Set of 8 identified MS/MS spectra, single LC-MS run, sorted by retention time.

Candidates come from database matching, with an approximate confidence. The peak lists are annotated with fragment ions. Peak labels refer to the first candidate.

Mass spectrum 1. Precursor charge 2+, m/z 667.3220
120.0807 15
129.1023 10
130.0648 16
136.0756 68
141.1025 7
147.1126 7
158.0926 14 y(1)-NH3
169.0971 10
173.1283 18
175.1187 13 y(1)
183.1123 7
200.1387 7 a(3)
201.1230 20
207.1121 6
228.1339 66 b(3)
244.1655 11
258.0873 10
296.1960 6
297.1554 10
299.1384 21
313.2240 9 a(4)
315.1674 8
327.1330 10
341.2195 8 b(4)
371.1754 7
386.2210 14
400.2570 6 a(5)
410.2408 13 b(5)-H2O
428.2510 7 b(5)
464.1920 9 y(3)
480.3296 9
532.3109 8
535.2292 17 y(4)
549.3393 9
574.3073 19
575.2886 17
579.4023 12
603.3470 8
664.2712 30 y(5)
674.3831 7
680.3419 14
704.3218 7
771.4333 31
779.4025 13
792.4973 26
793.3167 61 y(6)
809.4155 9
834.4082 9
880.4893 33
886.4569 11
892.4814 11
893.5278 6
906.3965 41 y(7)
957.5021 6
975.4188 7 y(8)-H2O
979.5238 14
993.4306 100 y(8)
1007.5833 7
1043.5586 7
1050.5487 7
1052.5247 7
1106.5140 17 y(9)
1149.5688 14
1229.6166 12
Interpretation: GGLLSLEEAC[Carbamidomethyl]ER, probability 0.99
Calculated monoisotopic mass: 1332.6344 Da
Precursor error: -3.7 ppm
Bond coverage: 8 of 11
Stretches of unproven order: G1-L3, C10-E11
Probable co-eluting peptide: RIPIVADDYADPAAGTGAVK (3+, m/z 667.36): y(1) at 147.1126; b(4) at 480.3296; y(6) at 532.3109; y(7) at 603.3470; y(8) at 674.3831; y(9) at 771.4333; b(8) at 880.4893; y(10) at 886.4569; y(11) at 957.5021; b(9) at 1043.5586; b(11) at 1229.6166

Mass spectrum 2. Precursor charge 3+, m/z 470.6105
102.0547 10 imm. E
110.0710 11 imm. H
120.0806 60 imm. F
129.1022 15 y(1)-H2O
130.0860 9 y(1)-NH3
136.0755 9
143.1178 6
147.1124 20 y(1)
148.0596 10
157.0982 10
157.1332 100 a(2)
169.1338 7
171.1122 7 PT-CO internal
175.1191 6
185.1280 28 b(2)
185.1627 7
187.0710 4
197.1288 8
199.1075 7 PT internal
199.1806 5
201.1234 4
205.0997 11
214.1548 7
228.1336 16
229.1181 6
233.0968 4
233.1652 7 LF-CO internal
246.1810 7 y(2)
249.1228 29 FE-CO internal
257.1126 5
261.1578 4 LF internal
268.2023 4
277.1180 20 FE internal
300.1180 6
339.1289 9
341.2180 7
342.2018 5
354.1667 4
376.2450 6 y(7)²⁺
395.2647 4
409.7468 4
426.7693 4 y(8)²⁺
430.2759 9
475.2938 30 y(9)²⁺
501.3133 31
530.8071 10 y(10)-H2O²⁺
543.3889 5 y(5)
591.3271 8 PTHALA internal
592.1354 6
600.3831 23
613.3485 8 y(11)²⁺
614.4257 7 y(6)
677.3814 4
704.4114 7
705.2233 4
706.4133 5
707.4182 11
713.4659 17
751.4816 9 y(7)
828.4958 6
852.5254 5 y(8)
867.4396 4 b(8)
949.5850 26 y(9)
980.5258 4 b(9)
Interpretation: ALFEPTHALAIVK, probability 0.99
Calculated monoisotopic mass: 1408.8078 Da
Precursor error: +1.3 ppm
Bond coverage: 9 of 12
Stretches of unproven order: A1-L2, F3-E4, A10-I11

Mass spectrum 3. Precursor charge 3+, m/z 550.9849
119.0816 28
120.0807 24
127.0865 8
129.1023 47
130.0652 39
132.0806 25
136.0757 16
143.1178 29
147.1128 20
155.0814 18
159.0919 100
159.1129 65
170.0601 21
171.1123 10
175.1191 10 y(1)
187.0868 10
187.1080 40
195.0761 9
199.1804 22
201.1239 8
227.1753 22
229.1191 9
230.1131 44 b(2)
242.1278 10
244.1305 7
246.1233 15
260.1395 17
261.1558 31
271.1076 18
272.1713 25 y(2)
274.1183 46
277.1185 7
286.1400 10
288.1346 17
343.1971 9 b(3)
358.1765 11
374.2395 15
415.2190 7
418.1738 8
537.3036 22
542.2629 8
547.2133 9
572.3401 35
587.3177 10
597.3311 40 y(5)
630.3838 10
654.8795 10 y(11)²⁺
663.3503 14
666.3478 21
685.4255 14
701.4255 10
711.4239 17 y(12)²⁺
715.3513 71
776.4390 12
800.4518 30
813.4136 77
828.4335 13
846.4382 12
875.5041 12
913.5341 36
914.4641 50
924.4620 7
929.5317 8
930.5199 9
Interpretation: TQLILEDLKPVEPR, probability 0.90
Calculated monoisotopic mass: 1649.9352 Da
Precursor error: -1.4 ppm
Bond coverage: 5 of 13
Stretches of unproven order: T1-Q2, I4-K9, P10-E12
Probable co-eluting peptide: WTFEYLNK (2+, m/z 550.77): y(1) at 147.1128; y(2) at 261.1558; b(2) at 288.1346; y(3) at 374.2395; y(4) at 537.3036; y(5) at 666.3478; y(6) at 813.4136; y(7) at 914.4641

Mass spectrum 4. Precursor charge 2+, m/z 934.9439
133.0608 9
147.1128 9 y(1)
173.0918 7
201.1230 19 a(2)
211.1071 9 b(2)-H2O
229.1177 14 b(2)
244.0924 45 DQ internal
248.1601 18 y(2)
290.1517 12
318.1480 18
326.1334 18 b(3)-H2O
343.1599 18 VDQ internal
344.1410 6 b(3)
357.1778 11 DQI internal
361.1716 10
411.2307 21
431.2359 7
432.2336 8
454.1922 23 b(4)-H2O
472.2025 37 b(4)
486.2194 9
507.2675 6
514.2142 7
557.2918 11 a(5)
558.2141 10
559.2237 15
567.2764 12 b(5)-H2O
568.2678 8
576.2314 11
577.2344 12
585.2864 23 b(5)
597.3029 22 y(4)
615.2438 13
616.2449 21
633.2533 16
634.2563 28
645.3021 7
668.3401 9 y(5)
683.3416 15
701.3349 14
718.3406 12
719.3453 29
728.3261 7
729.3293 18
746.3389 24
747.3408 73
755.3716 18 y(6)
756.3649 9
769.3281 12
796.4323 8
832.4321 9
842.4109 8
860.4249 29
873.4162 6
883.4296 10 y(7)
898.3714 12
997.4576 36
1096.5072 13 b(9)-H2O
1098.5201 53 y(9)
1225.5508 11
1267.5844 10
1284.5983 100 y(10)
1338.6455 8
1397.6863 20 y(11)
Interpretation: EVDQIWTNQSAWYTK, probability 0.99
Calculated monoisotopic mass: 1867.8741 Da
Precursor error: -0.4 ppm
Bond coverage: 11 of 14
Stretches of unproven order: E1-V2, T7-N8, W12-Y13
Probable co-eluting peptide: TAETELEVVEGM[Oxidation]QFDR (2+, m/z 935.42): b(2) at 173.0918; y(6) at 769.3281; b(8) at 873.4162; y(7) at 898.3714; y(10) at 1225.5508

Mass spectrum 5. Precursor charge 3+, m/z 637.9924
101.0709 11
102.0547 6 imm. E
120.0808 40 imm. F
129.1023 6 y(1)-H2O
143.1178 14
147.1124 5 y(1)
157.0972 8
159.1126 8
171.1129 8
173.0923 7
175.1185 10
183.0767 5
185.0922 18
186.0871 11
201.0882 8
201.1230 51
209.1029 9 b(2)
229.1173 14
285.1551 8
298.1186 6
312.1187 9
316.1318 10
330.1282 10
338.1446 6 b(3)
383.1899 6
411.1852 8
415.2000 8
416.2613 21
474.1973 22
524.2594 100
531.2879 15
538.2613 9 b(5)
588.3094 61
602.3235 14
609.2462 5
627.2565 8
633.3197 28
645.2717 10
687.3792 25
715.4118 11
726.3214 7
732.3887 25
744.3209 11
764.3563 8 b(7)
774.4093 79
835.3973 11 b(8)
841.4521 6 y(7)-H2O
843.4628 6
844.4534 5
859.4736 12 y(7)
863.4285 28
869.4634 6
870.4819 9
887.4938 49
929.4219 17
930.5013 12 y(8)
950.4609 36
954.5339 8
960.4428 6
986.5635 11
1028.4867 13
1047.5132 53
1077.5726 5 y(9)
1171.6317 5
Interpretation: AHEVTPEAFADFIHSLK, probability 0.90
Calculated monoisotopic mass: 1910.9527 Da
Precursor error: +1.4 ppm
Bond coverage: 8 of 16
Stretches of unproven order: A1-H2, V4-T5, P6-E7, D11-L16
Probable co-eluting peptide: AVSANRLELLQIADAVAR (3+, m/z 637.36): b(2) at 171.1129; y(1) at 175.1185; y(4) at 416.2613; y(5) at 531.2879; y(6) at 602.3235; y(7) at 715.4118; y(8) at 843.4628; b(9) at 954.5339

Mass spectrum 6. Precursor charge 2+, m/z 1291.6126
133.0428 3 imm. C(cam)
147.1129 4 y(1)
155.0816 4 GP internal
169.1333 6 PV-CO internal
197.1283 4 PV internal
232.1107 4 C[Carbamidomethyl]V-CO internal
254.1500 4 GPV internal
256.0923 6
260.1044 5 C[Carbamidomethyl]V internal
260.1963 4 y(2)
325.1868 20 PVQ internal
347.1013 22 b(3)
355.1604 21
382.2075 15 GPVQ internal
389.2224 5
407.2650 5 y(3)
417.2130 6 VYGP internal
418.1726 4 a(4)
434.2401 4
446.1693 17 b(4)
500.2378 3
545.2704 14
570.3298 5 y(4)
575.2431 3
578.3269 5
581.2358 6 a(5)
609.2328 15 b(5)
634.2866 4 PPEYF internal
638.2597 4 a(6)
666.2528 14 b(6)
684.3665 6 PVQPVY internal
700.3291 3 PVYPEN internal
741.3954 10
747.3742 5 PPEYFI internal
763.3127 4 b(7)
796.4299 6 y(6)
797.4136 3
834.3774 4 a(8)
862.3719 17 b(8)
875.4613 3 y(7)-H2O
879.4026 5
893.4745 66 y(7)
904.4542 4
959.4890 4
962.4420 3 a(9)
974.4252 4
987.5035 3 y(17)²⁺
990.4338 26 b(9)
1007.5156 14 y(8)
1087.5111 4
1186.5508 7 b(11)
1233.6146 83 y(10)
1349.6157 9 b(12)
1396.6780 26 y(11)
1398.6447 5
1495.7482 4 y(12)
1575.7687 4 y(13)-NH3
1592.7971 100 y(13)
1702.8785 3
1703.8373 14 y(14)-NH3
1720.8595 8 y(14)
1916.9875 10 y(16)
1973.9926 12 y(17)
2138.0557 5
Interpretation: ADC[Carbamidomethyl]VYGPVQPVYPENPPEYFIK, probability 0.99
Calculated monoisotopic mass: 2581.2199 Da
Precursor error: -3.6 ppm
Bond coverage: 17 of 21
Stretches of unproven order: A1-C3, P13-E14, P17-E18

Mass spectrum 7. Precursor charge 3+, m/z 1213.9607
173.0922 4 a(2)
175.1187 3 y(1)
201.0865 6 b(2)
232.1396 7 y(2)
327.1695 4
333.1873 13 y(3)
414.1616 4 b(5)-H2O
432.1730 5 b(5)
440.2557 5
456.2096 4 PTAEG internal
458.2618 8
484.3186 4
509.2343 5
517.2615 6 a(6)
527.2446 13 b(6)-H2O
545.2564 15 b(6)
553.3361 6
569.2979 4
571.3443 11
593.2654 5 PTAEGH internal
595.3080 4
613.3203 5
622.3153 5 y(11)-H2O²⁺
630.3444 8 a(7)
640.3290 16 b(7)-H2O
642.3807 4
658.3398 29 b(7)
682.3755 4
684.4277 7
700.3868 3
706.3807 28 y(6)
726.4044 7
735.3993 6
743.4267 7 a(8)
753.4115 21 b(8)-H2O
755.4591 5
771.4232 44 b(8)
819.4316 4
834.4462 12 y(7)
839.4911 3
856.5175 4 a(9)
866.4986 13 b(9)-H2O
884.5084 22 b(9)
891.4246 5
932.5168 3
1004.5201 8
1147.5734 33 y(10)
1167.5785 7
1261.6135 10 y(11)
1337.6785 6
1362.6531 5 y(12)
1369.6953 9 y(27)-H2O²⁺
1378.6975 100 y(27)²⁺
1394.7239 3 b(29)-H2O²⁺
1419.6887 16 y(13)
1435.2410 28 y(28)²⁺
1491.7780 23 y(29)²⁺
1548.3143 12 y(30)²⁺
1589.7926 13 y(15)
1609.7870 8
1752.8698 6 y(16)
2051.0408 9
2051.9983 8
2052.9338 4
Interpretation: AESGSLLLIPTAEGHLGGALYGLGTNPSEQPYITGR, probability 0.90
Calculated monoisotopic mass: 3638.8580 Da
Precursor error: +0.6 ppm
Bond coverage: 17 of 35
Stretches of unproven order: A1-E2, S3-S5, P10-L20, G22-L23, P27-E29, P31-I33

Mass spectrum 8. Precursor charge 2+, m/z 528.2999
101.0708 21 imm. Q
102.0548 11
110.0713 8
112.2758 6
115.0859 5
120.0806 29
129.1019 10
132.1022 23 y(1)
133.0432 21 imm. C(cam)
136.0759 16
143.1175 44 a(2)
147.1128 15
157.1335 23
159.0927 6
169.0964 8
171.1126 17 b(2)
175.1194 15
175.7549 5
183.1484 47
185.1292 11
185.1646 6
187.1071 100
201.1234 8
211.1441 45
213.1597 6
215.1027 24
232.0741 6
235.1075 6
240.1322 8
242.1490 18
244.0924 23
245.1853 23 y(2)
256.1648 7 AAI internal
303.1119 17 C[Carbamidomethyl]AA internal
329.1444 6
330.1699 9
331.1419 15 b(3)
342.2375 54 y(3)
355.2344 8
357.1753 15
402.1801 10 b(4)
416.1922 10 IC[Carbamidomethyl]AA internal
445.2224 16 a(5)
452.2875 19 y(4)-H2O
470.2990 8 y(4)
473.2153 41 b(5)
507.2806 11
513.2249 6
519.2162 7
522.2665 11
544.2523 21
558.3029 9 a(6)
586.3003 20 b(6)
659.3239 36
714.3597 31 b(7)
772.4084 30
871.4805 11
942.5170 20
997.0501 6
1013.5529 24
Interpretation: GIC[Carbamidomethyl]AAIQPLL, probability 0.99
Calculated monoisotopic mass: 1054.5845 Da
Precursor error: +0.7 ppm
Bond coverage: 8 of 9
Stretches of unproven order: G1-I2
Probable co-eluting peptide: DVNELAAVIHEAFR (3+, m/z 528.61): y(1) at 175.1194; b(2) at 215.1027; b(3) at 329.1444; y(4) at 522.2665; y(5) at 659.3239; y(6) at 772.4084; y(7) at 871.4805; y(8) at 942.5170; y(9) at 1013.5529

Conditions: enzyme=trypsin. The instrument was Orbitrap Exploris 480, and the fragmentation method was HCD.